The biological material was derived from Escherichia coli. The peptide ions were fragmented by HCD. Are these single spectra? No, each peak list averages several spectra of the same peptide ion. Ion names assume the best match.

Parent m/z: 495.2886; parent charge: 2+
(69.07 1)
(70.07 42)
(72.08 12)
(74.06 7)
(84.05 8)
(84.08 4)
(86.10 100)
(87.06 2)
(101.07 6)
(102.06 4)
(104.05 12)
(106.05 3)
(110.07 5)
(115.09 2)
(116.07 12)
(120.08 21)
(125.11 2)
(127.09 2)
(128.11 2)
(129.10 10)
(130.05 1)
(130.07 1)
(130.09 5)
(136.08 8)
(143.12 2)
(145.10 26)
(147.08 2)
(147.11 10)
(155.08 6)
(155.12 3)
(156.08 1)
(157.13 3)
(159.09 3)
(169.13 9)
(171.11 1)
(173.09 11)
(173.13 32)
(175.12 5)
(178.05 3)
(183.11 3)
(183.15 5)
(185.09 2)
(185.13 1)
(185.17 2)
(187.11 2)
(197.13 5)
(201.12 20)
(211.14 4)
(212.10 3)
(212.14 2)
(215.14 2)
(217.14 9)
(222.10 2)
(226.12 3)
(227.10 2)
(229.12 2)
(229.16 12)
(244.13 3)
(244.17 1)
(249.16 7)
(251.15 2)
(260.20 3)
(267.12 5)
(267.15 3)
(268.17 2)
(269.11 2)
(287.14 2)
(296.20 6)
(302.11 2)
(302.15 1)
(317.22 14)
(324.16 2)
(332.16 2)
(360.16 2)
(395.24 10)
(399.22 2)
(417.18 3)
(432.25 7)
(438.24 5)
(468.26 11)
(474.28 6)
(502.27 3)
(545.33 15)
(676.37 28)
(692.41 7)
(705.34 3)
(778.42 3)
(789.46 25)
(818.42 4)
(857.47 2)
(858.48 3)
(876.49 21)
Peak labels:
147.11 y1+
260.20 y2+
317.22 y3+
432.25 y4+
545.33 y5+
676.37 y6+
789.46 y7+
395.24 y7++
876.49 y8+
201.12 b2+
129.10 y1-H2O+
130.09 y1-NH3+
858.48 y8-H2O+
183.11 b2-H2O+
296.20 b3-H2O+
173.13 a2+
143.12 int. GL-CO
171.11 int. GL
229.12 int. LD
332.16 int. SIM
360.16 int. MLD
399.22 int. LDGL
417.18 int. MLDG
84.08 immonium K-NH3
86.10 immonium L/I
104.05 immonium M
Peptide call: LSIMLDGLK (0.99)
Modifications: none; Chemical formula: C44H80N10O13S; Theoretical neutral mass: 988.5627 Da; Cleavages seen: 8 of 8